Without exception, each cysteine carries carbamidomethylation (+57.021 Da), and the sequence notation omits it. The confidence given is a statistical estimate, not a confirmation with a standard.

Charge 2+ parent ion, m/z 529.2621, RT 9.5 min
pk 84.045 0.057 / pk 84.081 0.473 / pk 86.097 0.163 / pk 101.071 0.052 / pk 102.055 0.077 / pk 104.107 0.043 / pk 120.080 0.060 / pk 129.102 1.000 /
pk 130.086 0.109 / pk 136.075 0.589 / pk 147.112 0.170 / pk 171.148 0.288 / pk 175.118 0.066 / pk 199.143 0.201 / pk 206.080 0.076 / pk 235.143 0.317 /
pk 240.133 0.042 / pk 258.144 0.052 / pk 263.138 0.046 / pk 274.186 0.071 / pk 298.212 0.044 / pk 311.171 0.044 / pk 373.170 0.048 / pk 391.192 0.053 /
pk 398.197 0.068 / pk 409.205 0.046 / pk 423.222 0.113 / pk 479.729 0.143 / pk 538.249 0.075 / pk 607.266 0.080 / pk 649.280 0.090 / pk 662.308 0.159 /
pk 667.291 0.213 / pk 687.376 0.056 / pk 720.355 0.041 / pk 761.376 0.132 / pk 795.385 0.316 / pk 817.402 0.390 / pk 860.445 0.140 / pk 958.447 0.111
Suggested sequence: VYKEDFEK [very strong]
PTMs: none; Chemical formula: C49H72N10O16; Theoretical neutral mass: 1056.5128 Da; Error: -3.0 ppm; Matched intensity: 65%; Bond coverage: 6 of 7; From protein: Nebulette (Nebl, Q0II04); Location: 339-346; Measured neutral mass: 1056.510 Da; Residues the ladder does not order: F6-E7
Interpreted peaks: {"imm(E-H2O)": 84.05, "imm(K-NH3)": 84.08, "imm(E)": 102.06, "imm(F)": 120.08, "y1-H2O": 129.10, "y1-NH3": 130.09, "imm(Y)": 136.08, "y1": 147.11, "a2": 235.14, "y2-H2O": 258.14, "b2": 263.14, "internal-KED": 373.17, "y6 2+": 398.20, "y3": 423.22, "y7 2+": 479.73, "y4": 538.25, "y5-H2O": 649.28, "y5": 667.29, "y6": 795.39, "y7": 958.45}

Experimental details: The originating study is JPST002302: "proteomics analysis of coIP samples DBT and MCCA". Sample species: Mus musculus. Recorded for this sample: genotype: wild type; treatment: anti-MCCA antibody pull-down. Proteins were cut into peptides with trypsin. Instrument used: Q Exactive. Fragmentation used: HCD.